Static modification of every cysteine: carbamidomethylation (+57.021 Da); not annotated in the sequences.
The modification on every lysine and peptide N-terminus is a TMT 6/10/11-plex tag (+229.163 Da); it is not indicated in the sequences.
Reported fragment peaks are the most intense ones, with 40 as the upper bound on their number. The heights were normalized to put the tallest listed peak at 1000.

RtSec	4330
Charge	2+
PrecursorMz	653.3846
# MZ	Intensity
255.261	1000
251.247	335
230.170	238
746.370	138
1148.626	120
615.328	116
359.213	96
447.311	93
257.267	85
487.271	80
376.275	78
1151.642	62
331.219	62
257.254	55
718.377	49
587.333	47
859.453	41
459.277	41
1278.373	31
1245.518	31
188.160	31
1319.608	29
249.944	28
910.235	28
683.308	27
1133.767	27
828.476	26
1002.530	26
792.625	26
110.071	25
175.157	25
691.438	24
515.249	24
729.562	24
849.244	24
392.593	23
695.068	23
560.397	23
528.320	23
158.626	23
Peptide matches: {"EQQMIAK": "almost certain, 99%"}
Formula: C51[13C]8H102N12[15N]2O16S
Bonds covered: 6 of 6
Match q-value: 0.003
Ion assignments:
cleaved tag	230.170
a1+	331.219
b1+	359.213
y1+	376.275
y2+	447.311
a2+	459.277
b2+	487.271
y3+	560.397
a3+	587.333
b3+	615.328
y4+	691.438
a4+	718.377
b4+	746.370
b5+	859.453

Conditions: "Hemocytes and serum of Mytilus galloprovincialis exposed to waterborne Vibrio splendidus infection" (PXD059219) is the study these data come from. The sample was obtained from Mytilus galloprovincialis. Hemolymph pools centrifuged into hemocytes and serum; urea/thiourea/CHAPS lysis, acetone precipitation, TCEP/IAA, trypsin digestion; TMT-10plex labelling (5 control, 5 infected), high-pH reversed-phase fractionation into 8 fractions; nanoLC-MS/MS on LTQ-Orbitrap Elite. The digesting enzyme was trypsin. Data were collected on LTQ Orbitrap Elite.